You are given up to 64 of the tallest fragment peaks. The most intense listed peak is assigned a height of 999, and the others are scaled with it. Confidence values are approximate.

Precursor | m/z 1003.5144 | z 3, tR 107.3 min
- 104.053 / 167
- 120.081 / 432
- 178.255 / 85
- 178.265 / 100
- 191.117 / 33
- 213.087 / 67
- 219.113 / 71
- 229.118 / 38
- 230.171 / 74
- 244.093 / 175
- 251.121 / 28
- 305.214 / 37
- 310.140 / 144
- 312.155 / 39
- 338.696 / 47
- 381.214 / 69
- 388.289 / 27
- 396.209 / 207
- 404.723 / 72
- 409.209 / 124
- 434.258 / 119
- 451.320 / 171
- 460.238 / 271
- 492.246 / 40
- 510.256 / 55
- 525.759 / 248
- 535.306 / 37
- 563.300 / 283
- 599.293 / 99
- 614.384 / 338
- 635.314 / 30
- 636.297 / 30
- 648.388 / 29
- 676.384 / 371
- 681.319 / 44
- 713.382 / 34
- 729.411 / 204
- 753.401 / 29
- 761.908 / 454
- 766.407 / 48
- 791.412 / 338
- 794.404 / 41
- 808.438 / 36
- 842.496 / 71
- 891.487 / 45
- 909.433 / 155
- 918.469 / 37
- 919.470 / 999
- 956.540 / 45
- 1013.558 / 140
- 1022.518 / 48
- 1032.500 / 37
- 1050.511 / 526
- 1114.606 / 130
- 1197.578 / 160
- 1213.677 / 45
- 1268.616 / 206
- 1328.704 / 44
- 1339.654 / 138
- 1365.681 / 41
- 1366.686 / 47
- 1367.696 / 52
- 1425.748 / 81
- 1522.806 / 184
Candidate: [TMTpro]-EEIDQMFAAFPPDVTGNLDYK[TMTpro]
ID confidence: secure, 99%
Could also be: none in contention
Modifications: a TMTpro tag on the N-terminus and a TMTpro tag on K21
Elemental formula: C124[13C]14H208N26[15N]4O42S
Calculated monoisotopic mass: 3007.5134 Da
Matched intensity: 77%
Measured neutral mass: 3007.521 Da
Residues the ladder does not order: none
Annotated peaks: 919.470 = b5 | 1050.511 = b6 | 761.908 = y11++ | 120.081 = immonium F | 676.384 = b3 | 614.384 = y2 | 791.412 = b4 | 563.300 = b2 | 1268.616 = b8 | 729.411 = y3 | 1522.806 = y11 | 244.093 = int DQ | 451.320 = y1 | 104.053 = immonium M | 1197.578 = b7 | 310.140 = int PPD | 1013.558 = y6 | 1339.654 = b9 | 1114.606 = y7 | 409.209 = int PPDV | 434.258 = b1 | 1425.748 = y10 | 842.496 = y4 | 219.113 = int FA | 213.087 = int PD | 510.256 = int PPDVT | 1022.518 = a6 | 1213.677 = y8 | 956.540 = y5 | 1328.704 = y9 | 312.155 = int PDV | 229.118 = int ID | 305.214 = cleaved tag | 1032.500 = b6-H2O | 535.306 = a2 | 713.382 = y10++ | 191.117 = int FA-CO | 648.388 = a3 | 753.401 = y11-NH3++

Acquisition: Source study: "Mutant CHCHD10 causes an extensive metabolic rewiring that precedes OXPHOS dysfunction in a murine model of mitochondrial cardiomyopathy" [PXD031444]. The sample analysed here came from Mus musculus. Sample details: material: heart. The protease used was trypsin. Which instrument and fragmentation? Orbitrap Fusion Lumos and HCD.